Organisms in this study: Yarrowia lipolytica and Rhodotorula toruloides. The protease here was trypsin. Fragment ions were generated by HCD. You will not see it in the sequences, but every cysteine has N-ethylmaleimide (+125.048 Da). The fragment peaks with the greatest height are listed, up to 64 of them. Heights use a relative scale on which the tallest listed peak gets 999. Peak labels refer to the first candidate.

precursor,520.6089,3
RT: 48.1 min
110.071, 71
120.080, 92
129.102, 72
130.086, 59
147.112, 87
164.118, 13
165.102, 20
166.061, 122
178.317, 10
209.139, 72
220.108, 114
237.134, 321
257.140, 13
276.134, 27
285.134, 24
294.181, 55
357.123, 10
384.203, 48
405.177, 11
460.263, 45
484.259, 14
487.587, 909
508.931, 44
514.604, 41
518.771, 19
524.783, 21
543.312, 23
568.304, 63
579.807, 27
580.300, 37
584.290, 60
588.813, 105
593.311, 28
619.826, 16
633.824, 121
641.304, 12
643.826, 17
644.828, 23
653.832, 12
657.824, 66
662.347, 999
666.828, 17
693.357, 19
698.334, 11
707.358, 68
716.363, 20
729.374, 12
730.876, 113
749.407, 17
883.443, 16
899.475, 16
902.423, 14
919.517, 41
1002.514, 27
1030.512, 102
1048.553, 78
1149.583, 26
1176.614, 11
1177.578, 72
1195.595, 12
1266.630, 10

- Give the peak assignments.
  110.071 (Imm-H) | 120.080 (Imm-F) | 129.102 (y1-H2O) | 130.086 (y1-NH3) | 147.112 (y1) | 209.139 (a2) | 237.134 (b2) | 257.140 (int(HF-CO)) | 276.134 (int(FQ)) | 285.134 (int(HF)) | 294.181 (y2) | 384.203 (b3) | 405.177 (int(FQE)) | 460.263 (y8++) | 484.259 (b8++) | 487.587 (y12+++) | 514.604 (p-H2O+++) | 524.783 (y9++) | 568.304 (b10++) | 579.807 (y10-H2O++) | 580.300 (y10-NH3++) | 588.813 (y10++) | 593.311 (y5) | 633.824 (b11++) | 641.304 (b5) | 653.832 (y11-NH3++) | 662.347 (y11++) | 707.358 (b12++) | 730.876 (y12++) | 749.407 (y6) | 919.517 (y8) | 1048.553 (y9) | 1176.614 (y10) | 1266.630 (b11)

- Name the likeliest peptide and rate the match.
  1. VHFQEGIRPAMFK: very strong, 99%